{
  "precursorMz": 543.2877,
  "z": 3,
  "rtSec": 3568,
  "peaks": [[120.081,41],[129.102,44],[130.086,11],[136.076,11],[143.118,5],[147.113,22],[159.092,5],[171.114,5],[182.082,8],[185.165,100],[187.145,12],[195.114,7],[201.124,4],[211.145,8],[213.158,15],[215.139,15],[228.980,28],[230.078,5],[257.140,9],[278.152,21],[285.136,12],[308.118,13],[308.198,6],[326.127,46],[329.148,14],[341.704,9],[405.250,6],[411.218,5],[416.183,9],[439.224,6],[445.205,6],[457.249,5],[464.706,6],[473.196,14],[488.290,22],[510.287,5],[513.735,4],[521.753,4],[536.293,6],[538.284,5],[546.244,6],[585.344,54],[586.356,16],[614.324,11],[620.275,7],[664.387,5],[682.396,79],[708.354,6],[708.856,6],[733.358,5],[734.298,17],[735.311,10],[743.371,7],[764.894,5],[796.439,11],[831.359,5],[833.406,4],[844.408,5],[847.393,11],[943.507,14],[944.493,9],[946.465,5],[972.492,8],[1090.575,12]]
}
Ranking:
1. VIGMHFFNPPPLMK (confidence 99%)
Chemical formula: C78H118N18O16S2
Explained intensity: 70%
Backbone bonds with an ion: 11 of 13
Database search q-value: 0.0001
Observed mass: 1626.841 Da
Assignments: immonium F 120.081, y1-18 129.102, y1-17 130.086, int(IG-28) 143.118, y1 147.113, int(IG) 171.114, a2 185.165, int(PP) 195.114, int(PL) 211.145, b2 213.158, int(HF-28) 257.140, y2 278.152, int(HF) 285.136, int(PPL) 308.198, int(GMH) 326.127, y6^2 341.704, int(PPPL) 405.250, int(GMHF) 473.196, y4 488.290, a5 510.287, int(PPPLM) 536.293, b5 538.284, int(HFFN) 546.244, y5 585.344, y10^2 614.324, y6 682.396, y12^2 708.354, y12^2+i 708.856, y13^2 764.894, y7 796.439, y8 943.507, b8 946.465, y9 1090.575

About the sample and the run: Sample conditions: organism: Metallosphaera javensis; material: whole cells; treatment: none (host monoculture). The proteins had been digested by trypsin. Measured on Orbitrap Exploris 480 (HCD).